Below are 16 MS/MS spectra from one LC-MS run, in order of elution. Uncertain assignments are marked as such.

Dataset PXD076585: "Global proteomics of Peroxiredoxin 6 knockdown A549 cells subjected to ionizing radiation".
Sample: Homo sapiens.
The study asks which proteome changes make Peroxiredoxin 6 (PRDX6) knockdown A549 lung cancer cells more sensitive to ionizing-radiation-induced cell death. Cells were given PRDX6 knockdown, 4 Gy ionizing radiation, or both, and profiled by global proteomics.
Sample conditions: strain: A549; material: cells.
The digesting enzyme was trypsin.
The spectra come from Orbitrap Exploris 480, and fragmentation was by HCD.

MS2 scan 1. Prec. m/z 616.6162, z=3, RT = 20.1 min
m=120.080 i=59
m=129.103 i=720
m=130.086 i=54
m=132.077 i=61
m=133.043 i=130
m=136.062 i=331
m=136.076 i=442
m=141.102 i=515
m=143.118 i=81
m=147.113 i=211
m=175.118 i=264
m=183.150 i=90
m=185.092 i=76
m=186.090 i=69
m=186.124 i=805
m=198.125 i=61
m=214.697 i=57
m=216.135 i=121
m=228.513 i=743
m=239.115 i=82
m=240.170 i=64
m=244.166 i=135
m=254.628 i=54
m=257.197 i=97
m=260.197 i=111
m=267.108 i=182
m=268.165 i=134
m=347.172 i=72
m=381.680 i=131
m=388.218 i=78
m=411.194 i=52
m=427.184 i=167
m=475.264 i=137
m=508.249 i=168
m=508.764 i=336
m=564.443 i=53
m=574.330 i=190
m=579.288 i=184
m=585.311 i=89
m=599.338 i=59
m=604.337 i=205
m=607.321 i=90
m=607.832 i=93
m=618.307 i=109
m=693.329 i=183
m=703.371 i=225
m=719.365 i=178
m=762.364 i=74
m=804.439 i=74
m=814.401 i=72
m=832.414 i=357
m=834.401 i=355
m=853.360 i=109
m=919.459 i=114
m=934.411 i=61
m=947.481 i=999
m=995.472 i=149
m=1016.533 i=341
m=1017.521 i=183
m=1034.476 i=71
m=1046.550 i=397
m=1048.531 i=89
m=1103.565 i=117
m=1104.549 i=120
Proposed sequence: HELQANC(+57.02)YEEVK(+57.02)DR
Assignment confidence: about even, 40%
Alternative assignments: HELQANC(+57.02)YEEVKD(+57.02)R (less likely, 35%)
Localization is not certain.
Annotation, assuming the first:
- 133.043: immonium C(cam)
- 136.076: immonium Y
- 175.118: y1
- 239.115: a2
- 254.628: b4(2+)
- 267.108: b2
- 347.172: b6(2+)
- 427.184: b7(2+)
- 475.264: y3
- 508.249: b4
- 574.330: y4
- 579.288: b5
- 693.329: b6
- 703.371: y5
- 814.401: y6-H2O
- 832.414: y6
- 853.360: b7
- 995.472: y7

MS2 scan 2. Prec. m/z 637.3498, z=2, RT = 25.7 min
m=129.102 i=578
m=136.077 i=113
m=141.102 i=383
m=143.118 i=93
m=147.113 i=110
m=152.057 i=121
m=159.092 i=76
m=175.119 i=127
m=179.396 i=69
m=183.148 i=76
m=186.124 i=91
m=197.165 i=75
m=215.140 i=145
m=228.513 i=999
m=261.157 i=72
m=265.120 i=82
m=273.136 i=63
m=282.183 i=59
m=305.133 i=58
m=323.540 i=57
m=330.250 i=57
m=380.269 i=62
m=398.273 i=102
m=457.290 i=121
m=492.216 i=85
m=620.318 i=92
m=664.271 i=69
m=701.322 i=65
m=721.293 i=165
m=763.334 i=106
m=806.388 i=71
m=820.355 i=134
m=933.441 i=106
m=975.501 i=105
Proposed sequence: KLVIVGD(+57.02)GAC(+57.02)GK
Assignment confidence: less likely, 30%
Alternative assignments: K(+57.02)LVIVGDGAC(+57.02)GK (less likely, 5%)
Localization is not certain.
Annotation, assuming the first:
- 129.102: y1-H2O
- 147.113: y1
- 186.124: y2-H2O
- 492.216: y5
- 664.271: y6
- 721.293: y7
- 820.355: y8
- 933.441: y9

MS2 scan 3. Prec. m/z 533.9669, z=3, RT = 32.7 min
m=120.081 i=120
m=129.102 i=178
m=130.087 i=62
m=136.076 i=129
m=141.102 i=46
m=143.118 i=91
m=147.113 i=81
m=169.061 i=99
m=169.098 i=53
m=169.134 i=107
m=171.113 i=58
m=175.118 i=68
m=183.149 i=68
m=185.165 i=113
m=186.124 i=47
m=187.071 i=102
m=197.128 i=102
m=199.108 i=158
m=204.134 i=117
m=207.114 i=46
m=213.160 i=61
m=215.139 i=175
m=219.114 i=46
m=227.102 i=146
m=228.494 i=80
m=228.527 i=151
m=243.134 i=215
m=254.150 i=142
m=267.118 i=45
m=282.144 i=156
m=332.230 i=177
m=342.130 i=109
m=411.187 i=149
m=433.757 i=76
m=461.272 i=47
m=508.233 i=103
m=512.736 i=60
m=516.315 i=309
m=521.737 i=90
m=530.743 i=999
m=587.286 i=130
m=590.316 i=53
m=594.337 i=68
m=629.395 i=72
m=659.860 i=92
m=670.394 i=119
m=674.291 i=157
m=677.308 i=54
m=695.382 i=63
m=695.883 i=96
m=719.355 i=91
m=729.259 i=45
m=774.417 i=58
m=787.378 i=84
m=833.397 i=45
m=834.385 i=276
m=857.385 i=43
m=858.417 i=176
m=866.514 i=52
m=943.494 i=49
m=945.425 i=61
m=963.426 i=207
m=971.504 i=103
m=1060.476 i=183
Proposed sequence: RVC(+57.02)EEIAIIPSK(+57.02)K
Assignment confidence: more likely than not, 75%
Annotation:
- 120.081: b2-NH3(2+)
- 129.102: y1-H2O
- 130.087: y1-NH3
- 147.113: y1
- 332.230: y2
- 516.315: y4
- 629.395: y5
- 674.291: b5
- 787.378: b6
- 858.417: b7
- 971.504: b8

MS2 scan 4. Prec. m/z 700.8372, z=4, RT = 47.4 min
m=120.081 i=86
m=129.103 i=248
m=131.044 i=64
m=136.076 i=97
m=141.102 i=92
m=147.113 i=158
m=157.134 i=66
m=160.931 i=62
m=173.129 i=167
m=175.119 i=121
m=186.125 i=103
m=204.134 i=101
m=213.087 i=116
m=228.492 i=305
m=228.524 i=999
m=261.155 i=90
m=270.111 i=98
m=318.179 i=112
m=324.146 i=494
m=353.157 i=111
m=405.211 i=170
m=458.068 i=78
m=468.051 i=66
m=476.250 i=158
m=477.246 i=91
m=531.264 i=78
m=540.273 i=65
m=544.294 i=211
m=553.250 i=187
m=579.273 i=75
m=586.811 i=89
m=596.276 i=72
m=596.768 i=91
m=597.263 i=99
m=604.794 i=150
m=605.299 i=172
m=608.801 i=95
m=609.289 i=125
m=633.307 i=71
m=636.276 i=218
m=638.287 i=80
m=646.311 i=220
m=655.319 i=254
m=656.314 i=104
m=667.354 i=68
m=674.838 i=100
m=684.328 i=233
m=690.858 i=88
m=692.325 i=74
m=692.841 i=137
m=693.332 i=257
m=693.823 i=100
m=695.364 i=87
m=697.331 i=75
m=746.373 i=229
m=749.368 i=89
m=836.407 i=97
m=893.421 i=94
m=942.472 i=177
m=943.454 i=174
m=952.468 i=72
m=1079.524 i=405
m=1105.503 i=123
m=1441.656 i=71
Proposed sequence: unidentified

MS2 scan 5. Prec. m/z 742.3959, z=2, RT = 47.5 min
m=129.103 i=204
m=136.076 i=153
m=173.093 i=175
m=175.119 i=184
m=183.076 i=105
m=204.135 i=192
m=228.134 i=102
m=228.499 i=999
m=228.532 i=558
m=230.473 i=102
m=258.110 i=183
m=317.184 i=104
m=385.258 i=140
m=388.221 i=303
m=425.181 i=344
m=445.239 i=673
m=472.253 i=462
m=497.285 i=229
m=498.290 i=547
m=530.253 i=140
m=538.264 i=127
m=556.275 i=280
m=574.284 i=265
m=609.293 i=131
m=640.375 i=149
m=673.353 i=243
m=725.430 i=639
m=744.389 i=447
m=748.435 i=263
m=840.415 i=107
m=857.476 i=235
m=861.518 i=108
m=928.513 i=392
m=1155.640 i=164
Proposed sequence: unassigned

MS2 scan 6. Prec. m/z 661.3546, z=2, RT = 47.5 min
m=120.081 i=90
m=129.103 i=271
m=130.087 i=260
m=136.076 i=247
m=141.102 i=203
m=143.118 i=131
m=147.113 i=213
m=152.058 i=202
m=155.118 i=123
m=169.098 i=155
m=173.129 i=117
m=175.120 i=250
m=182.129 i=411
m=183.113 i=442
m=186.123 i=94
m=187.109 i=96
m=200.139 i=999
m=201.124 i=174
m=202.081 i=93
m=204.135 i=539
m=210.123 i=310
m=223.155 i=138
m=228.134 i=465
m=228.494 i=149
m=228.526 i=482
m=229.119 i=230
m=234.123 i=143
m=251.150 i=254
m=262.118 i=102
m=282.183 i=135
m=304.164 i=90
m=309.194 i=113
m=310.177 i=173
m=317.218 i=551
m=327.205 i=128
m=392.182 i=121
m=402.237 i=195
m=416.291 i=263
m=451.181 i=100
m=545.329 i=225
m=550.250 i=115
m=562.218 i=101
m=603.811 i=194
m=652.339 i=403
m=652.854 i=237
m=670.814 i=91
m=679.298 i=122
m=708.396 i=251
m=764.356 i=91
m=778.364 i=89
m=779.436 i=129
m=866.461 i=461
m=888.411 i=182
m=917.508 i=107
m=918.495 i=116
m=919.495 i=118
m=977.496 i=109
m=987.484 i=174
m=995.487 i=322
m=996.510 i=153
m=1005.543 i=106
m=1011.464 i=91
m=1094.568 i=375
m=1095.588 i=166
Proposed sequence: no peptide assigned

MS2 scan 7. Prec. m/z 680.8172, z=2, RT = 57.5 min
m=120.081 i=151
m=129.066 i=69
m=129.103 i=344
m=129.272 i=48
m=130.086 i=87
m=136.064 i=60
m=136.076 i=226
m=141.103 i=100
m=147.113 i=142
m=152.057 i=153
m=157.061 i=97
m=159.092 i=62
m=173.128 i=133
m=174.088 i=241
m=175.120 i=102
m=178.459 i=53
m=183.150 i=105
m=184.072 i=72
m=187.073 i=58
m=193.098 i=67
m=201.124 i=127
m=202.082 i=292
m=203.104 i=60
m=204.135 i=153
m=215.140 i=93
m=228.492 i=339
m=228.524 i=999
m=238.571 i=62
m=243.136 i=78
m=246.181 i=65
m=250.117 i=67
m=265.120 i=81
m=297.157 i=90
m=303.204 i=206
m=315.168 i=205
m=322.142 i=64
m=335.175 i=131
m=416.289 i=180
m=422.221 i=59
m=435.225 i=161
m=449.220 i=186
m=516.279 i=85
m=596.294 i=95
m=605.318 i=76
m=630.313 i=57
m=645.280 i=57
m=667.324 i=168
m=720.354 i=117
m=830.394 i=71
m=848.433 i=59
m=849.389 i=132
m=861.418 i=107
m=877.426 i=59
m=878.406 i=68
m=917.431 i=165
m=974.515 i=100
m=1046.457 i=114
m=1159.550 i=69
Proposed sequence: NSLESYAFNM(+57.02)K
Assignment confidence: more likely than not, 75%
Annotation:
- 120.081: immonium F
- 129.103: y1-H2O
- 130.086: y1-NH3
- 136.076: immonium Y
- 147.113: y1
- 174.088: a2
- 184.072: b2-H2O
- 202.082: b2
- 297.157: b3-H2O
- 315.168: b3
- 322.142: internal-SYA
- 335.175: y2
- 449.220: y3
- 596.294: y4
- 667.324: y5
- 830.394: y6
- 917.431: y7
- 1046.457: y8
- 1159.550: y9

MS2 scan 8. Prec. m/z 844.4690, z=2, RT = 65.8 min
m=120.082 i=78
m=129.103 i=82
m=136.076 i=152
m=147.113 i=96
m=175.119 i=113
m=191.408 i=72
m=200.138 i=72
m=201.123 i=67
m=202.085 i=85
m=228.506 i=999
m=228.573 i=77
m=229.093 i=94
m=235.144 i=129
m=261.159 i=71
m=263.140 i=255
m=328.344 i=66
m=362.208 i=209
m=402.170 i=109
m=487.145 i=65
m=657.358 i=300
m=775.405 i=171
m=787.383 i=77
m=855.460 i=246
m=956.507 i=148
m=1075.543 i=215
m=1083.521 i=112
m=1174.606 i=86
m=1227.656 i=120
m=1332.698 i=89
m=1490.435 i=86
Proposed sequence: YVVVTGITPTPLGE(+57.02)GK
Assignment confidence: less likely, 30%
Annotation:
- 129.103: y1-H2O
- 136.076: immonium Y
- 147.113: y1
- 235.144: a2
- 263.140: b2
- 362.208: b3
- 657.358: y6
- 855.460: y8
- 956.507: y9
- 1227.656: y12

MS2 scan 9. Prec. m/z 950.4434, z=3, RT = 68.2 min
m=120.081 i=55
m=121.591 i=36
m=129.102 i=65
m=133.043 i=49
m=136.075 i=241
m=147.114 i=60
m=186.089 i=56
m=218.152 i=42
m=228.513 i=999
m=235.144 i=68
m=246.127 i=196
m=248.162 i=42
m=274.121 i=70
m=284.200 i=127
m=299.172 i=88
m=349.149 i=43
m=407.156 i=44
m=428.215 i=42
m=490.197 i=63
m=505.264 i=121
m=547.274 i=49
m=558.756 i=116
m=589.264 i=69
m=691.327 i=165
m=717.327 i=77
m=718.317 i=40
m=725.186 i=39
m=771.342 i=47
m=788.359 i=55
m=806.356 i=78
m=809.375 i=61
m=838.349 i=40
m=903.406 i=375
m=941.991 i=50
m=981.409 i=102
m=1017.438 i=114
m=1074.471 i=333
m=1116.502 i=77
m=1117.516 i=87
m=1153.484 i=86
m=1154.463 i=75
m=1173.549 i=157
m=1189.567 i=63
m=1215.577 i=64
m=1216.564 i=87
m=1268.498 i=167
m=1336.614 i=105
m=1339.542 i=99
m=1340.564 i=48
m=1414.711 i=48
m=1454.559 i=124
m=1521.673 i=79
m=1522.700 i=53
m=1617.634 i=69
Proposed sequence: C(+57.02)ISEVQAN(+0.98)NVVLGQYVGNPDGEGEATK
Assignment confidence: about even, 50%
Alternative assignments: C(+57.02)ISEVQANN(+0.98)VVLGQYVGNPDGEGEATK (about even, 45%)
Localization is not certain.
Annotation, assuming the first:
- 129.102: y1-H2O
- 133.043: a1
- 136.075: immonium Y
- 147.114: y1
- 186.089: internal-GQ
- 246.127: a2
- 248.162: y2
- 274.121: b2
- 299.172: internal-VQA
- 349.149: internal-GQY
- 428.215: internal-EVQA
- 490.197: b4
- 505.264: y5
- 589.264: b5
- 691.327: y7
- 717.327: b6
- 771.342: b7-NH3
- 788.359: b7
- 806.356: y8
- 809.375: y16-NH3(2+)
- 903.406: b8
- 1017.438: b9
- 1074.471: y11
- 1116.502: b10
- 1173.549: y12
- 1215.577: b11
- 1336.614: y13
- 1521.673: y15

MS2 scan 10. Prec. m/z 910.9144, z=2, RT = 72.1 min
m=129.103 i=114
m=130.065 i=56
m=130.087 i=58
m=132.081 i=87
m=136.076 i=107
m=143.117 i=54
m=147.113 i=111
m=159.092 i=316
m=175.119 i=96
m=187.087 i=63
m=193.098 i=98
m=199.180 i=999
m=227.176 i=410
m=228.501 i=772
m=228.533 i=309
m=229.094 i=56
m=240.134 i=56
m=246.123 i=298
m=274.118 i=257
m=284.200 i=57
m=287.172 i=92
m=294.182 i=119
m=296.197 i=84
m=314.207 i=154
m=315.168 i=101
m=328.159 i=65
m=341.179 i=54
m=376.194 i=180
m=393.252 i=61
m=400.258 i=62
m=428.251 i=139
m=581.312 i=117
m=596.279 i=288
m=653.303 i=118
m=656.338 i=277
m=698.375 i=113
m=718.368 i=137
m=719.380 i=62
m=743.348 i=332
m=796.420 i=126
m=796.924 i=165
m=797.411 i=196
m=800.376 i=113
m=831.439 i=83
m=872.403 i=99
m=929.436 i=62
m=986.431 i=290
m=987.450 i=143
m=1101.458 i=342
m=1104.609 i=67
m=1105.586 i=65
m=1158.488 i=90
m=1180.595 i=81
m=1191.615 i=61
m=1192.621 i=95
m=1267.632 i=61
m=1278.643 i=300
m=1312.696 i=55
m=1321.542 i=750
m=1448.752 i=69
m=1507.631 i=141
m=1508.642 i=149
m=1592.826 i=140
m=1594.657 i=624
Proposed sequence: LISWYD(+57.02)NEFGYSNR
Assignment confidence: more likely than not, 65%
Annotation:
- 136.076: immonium Y
- 159.092: immonium W
- 175.119: y1
- 199.180: a2
- 227.176: b2
- 246.123: internal-SW-CO
- 274.118: internal-SW
- 296.197: b3-H2O
- 314.207: b3
- 376.194: y3
- 596.279: y5
- 743.348: y6
- 986.431: y8
- 1158.488: y9
- 1321.542: y10
- 1507.631: y11
- 1508.642: y11 iso1
- 1594.657: y12

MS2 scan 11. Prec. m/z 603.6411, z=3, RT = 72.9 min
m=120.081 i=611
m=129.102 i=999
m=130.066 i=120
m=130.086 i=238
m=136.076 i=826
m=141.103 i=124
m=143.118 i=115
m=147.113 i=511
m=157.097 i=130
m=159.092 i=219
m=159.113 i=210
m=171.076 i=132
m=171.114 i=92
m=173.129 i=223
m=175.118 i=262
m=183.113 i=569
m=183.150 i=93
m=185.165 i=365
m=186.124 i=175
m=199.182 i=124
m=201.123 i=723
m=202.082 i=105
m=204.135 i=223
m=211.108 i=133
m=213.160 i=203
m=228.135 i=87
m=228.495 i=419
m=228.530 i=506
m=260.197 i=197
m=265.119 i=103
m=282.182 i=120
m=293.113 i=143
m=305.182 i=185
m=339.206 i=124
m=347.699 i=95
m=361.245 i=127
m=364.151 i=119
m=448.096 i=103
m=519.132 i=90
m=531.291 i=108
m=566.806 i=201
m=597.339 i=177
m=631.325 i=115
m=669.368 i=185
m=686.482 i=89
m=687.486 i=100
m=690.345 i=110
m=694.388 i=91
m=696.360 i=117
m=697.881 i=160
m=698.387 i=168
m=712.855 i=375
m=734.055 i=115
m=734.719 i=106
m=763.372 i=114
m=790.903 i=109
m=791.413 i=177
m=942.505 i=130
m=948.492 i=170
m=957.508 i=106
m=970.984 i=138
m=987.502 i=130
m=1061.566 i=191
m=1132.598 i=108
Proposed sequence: EVGVYEALK(+57.02)DDSWLK
Assignment confidence: more likely than not, 65%
Annotation:
- 129.102: y1-H2O
- 130.086: y1-NH3
- 136.076: immonium Y
- 147.113: y1
- 159.092: immonium W
- 201.123: a2
- 211.108: b2-H2O
- 260.197: y2
- 364.151: internal-YEA
- 531.291: y8(2+)
- 566.806: y9(2+)
- 631.325: y10(2+)
- 712.855: y11(2+)
- 790.903: y13(2+)
- 1061.566: y8
- 1132.598: y9

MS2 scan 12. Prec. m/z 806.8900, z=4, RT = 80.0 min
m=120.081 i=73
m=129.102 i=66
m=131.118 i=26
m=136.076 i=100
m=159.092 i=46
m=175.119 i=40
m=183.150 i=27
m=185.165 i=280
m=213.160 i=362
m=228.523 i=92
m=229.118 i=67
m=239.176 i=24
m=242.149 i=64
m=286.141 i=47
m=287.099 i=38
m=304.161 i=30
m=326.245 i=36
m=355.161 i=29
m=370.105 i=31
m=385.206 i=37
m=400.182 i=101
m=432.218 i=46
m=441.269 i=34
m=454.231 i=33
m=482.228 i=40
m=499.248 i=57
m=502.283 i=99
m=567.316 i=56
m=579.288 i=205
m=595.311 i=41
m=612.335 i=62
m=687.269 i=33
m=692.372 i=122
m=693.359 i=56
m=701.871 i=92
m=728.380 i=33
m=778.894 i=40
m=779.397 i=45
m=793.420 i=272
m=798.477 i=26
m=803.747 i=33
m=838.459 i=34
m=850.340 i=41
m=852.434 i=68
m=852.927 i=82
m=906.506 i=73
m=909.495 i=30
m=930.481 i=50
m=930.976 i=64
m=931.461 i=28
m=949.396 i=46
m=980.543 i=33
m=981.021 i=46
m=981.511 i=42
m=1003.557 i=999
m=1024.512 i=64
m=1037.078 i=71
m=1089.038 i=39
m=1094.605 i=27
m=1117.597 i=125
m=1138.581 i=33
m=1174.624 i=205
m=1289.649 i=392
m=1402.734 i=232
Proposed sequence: WGDAGAEYVVESTGVFTTMEK(+57.02)AGAHLQGGAK
Assignment confidence: less likely, 35%
Annotation:
- 120.081: immonium F
- 129.102: y1-H2O
- 136.076: immonium Y
- 159.092: immonium W
- 612.335: y12(2+)
- 687.269: b7
- 693.359: y7-NH3
- 728.380: y14(2+)
- 778.894: y15(2+)
- 779.397: y15(2+) iso1
- 838.459: y9
- 850.340: b8
- 852.434: y16(2+)
- 909.495: y10
- 930.481: y18(2+)
- 930.976: y18(2+) iso1
- 949.396: b9
- 1024.512: y20(2+)
- 1089.038: y21(2+)
- 1094.605: y11
- 1138.581: y22(2+)

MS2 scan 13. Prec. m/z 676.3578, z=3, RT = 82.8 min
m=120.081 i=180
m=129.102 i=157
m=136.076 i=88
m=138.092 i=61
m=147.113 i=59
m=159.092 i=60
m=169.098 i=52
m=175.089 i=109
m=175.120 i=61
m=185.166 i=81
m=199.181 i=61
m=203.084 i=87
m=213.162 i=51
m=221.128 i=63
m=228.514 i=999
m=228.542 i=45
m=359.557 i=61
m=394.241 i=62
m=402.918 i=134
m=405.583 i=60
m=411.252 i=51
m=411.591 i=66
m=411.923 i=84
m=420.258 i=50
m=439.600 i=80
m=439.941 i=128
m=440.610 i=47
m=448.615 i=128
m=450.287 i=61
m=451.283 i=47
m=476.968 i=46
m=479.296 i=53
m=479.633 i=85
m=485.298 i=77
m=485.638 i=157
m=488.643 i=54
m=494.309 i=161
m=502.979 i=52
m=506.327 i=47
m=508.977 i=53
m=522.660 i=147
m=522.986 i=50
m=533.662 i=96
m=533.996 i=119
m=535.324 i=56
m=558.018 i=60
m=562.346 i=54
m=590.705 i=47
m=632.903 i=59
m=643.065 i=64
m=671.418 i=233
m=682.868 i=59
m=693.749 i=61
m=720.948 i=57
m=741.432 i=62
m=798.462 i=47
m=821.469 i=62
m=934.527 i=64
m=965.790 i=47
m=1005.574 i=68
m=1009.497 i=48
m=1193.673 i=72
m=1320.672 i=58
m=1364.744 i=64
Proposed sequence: MAVTFIGNSTAIQ(+0.98)ELFKR
Assignment confidence: more likely than not, 75%
Annotation:
- 120.081: immonium F
- 175.089: a2
- 175.120: y1
- 203.084: b2
- 450.287: y3
- 682.868: y12(2+)
- 821.469: y6
- 934.527: y7
- 1005.574: y8
- 1193.673: y10
- 1364.744: y12

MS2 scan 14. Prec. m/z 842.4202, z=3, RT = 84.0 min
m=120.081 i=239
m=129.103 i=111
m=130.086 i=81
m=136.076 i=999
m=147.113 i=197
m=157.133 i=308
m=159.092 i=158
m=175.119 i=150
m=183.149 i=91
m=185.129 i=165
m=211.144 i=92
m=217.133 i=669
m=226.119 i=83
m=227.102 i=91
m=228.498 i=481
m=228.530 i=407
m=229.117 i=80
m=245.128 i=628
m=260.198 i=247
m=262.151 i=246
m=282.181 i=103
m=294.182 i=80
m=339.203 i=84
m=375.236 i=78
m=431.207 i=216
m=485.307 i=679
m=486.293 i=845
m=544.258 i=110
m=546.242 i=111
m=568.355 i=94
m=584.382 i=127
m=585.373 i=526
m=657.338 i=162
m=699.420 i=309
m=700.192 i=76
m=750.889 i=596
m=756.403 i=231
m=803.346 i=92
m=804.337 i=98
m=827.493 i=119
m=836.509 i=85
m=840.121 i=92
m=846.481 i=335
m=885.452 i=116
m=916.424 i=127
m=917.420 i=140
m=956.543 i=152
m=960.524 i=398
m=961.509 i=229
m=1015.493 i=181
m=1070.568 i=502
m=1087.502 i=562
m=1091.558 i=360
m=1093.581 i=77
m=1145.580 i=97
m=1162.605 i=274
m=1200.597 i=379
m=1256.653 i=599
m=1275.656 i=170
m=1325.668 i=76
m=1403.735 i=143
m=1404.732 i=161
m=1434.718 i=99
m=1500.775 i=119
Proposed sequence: K(+57.02)GWEVVESDLYAMNFNPIISR
Assignment confidence: about even, 40%
Alternative assignments: KGWE(+57.02)VVESDLYAMNFNPIISR (less likely, 20%); (+57.02)-KGWEVVESDLYAMNFNPIISR (less likely, 10%)
Localization is not certain.
Annotation, assuming the first:
- 120.081: immonium F
- 136.076: immonium Y
- 159.092: immonium W
- 175.119: y1
- 183.149: internal-PI-CO
- 211.144: internal-PI
- 226.119: b2-NH3
- 229.117: internal-EV
- 245.128: y2-NH3
- 262.151: y2
- 375.236: y3
- 544.258: b9(2+)
- 568.355: y5-NH3
- 585.373: y5
- 657.338: b5
- 699.420: y6
- 756.403: b6
- 846.481: y7
- 885.452: b7
- 960.524: y8
- 1087.502: b9
- 1091.558: y9
- 1145.580: y10-NH3
- 1162.605: y10
- 1200.597: b10
- 1325.668: y11

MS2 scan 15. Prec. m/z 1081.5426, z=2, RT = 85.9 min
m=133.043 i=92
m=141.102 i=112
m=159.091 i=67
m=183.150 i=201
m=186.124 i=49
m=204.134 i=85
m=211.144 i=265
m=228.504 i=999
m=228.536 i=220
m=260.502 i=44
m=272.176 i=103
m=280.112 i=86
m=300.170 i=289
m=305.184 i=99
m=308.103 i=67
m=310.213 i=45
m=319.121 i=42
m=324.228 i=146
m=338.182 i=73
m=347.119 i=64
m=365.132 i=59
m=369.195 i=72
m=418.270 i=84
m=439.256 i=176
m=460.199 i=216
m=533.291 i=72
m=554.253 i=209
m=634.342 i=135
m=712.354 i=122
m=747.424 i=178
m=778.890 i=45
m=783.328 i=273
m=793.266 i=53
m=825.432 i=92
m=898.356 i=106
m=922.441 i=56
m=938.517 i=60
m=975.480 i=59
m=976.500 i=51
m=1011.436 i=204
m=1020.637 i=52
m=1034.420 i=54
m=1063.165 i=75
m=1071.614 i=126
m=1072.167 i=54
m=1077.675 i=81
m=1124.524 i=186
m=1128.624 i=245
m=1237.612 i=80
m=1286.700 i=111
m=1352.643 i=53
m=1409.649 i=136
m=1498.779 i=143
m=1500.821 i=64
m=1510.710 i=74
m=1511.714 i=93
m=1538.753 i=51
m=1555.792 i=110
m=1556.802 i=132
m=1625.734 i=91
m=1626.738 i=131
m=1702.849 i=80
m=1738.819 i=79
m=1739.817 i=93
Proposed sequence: none found

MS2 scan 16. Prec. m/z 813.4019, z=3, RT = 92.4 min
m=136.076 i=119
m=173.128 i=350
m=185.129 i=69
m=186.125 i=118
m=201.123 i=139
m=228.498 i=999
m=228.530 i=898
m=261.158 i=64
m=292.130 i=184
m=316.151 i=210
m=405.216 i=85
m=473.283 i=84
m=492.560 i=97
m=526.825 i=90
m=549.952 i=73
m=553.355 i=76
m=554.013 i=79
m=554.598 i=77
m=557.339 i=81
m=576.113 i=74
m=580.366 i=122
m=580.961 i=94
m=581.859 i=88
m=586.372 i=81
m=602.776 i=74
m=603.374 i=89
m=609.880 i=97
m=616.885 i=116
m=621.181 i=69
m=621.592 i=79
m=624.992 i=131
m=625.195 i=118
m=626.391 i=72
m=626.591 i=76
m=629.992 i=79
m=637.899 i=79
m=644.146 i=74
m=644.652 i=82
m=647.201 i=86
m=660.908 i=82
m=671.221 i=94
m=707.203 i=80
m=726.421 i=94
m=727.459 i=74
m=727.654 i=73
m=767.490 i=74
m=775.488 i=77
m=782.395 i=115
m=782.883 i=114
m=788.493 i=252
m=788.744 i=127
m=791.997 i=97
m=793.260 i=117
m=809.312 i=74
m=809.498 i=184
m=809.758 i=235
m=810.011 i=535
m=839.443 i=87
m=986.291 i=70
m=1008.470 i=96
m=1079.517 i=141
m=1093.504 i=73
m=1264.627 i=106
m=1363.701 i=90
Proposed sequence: SLDMDSIIAEVK(+57.02)AQYEDIANR
Assignment confidence: about even, 40%
Annotation:
- 136.076: immonium Y
- 173.128: a2
- 201.123: b2
- 316.151: b3
- 473.283: y4
- 782.395: y13(2+)
- 1008.470: y8
- 1079.517: y9
- 1264.627: y10
- 1363.701: y11